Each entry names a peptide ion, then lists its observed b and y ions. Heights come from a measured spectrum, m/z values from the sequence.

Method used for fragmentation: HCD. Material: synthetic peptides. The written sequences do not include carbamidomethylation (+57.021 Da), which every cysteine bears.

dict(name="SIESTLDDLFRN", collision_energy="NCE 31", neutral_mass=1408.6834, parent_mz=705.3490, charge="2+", peak_list=[(133.0608, 0.04, "y1"), (201.1234, 0.85, "b2"), (289.1619, 0.16, "y2"), (330.1660, 0.29, "b3"), (417.1980, 0.05, "b4"), (436.2303, 0.28, "y3"), (518.2457, 0.02, "b5"), (549.3143, 0.36, "y4"), (664.3413, 0.44, "y5"), (779.3682, 0.92, "y6"), (892.4523, 0.70, "y7"), (993.5000, 0.51, "y8"), (1080.5320, 1.00, "y9"), (1209.5746, 1.00, "y10")])

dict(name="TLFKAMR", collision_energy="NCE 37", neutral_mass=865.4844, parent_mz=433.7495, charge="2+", peak_list=[(175.1190, 0.38, "y1"), (215.1390, 0.20, "b2"), (253.1494, 0.04, "y4(2+)"), (306.1594, 0.11, "y2"), (326.6836, 0.08, "y5(2+)"), (377.1966, 0.50, "y3"), (383.2256, 0.03, "y6(2+)"), (505.2915, 0.59, "y4"), (652.3599, 1.00, "y5"), (765.4440, 0.06, "y6")])

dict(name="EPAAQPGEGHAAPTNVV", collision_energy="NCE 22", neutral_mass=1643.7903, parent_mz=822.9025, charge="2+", peak_list=[(217.1547, 0.07, "y2"), (298.1397, 0.02, "b3"), (331.1976, 0.05, "y3"), (369.1768, 0.10, "b4"), (497.2354, 0.48, "b5"), (529.2980, 0.81, "y5"), (574.7884, 0.07, "y12(2+)"), (600.3351, 0.10, "y6"), (638.8177, 0.07, "y13(2+)"), (651.3097, 0.02, "b7"), (674.3362, 0.02, "y14(2+)"), (714.8287, 0.17, "b15(2+)"), (758.3812, 0.05, "y16(2+)"), (764.3630, 0.57, "b16(2+)"), (780.3522, 0.02, "b8"), (865.4526, 0.10, "y9"), (1045.4697, 0.05, "b11"), (1051.5167, 0.02, "y11"), (1116.5068, 0.24, "b12"), (1148.5695, 1.00, "y12"), (1276.6281, 0.05, "y13"), (1347.6652, 0.02, "y14")])